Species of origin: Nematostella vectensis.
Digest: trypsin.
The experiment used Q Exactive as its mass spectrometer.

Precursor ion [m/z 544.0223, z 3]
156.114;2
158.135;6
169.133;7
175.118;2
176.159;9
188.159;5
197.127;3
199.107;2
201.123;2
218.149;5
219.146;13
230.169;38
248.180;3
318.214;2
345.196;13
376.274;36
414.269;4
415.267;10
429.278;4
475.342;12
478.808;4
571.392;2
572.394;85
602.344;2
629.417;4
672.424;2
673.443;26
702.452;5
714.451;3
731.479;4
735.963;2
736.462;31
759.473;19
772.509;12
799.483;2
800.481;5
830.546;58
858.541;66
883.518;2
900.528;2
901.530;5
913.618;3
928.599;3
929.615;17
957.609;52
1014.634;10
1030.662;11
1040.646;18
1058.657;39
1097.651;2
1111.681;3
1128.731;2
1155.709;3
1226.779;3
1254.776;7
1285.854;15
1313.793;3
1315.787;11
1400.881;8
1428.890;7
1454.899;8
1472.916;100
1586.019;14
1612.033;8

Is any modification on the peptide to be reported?
Yes, specifically a TMT 6/10/11-plex tag on the N-terminus, a TMT 6/10/11-plex tag on K2 and a TMT 6/10/11-plex tag on K9.

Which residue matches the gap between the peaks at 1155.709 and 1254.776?
The distance between the peaks is 99.067, which fits the residue mass of valine (V), 99.068.

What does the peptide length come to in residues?
The peptide is 9 residues long.

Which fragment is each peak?
  376.274 y1
  475.342 y2
  572.394 y3
  673.443 y4
  772.509 y5
  928.599 y7
  1285.854 y8
  345.196 b1
  702.452 b2
  759.473 b3
  858.541 b4
  957.609 b5
  1058.657 b6
  1155.709 b7
  1254.776 b8
  1040.646 b6-18
  731.479 a3
  830.546 a4
  929.615 a5
  1030.662 a6
  1226.779 a8
  169.133 int PV-28
  197.127 int PV
  199.107 int TP
  201.123 int VT
  230.169 tag ion

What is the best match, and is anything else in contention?
(+229.16)-DK(+229.16)GVVTPVK(+229.16)
Match probability: 99%

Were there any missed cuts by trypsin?
Total missed: 1 (after K2).

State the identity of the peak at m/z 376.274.
What appears at m/z 376.274 is y1, namely the last residue (K), charge 1+.

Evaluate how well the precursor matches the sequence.
The mass error is +1.0 ppm, as the calculated m/z is 544.0217.